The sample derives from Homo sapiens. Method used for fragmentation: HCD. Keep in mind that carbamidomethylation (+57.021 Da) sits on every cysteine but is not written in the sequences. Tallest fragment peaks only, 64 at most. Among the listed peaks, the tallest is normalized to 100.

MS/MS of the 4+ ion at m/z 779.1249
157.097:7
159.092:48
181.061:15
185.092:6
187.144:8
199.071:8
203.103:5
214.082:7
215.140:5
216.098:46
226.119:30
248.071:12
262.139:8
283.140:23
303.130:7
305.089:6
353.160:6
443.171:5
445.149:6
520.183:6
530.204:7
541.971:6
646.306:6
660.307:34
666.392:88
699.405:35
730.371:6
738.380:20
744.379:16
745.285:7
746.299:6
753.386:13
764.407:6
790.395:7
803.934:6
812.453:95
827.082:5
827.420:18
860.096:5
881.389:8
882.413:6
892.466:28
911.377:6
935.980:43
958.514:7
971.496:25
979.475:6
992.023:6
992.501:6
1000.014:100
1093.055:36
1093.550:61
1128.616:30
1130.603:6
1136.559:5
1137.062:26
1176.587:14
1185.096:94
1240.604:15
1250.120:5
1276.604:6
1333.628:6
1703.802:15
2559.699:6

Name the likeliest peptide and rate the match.
SQSCGPQPSWGASCPELRPHVEPRPLPS, very high

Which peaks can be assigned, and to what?
y18²⁺ at 1000.014 | y14²⁺ at 812.453 | y21²⁺ at 1185.096 | y6 at 666.392 | y19²⁺ M+1 at 1093.550 | imm W at 159.092 | b2 at 216.098 | y16²⁺ at 935.980 | y19²⁺ at 1093.055 | y12²⁺ at 699.405 | PQ internal at 226.119 | y10 at 1128.616 | y15²⁺ at 892.466 | y17²⁺ at 971.496 | GPQ internal at 283.140 | y22-NH3²⁺ at 1240.604 | y21-NH3²⁺ at 1176.587 | SC internal at 248.071 | b2-NH3 at 199.071 | b7 at 745.285 | b3 at 303.130 | y21³⁺ at 790.395 | y14-NH3²⁺ at 803.934 | b9-H2O at 911.377 | y14³⁺ at 541.971 | SCG internal at 305.089 | y2-H2O at 185.092 | b4-H2O at 445.149 | b5 at 520.183 | y20²⁺ at 1136.559 | CGPQ internal at 443.171 | y2 at 203.103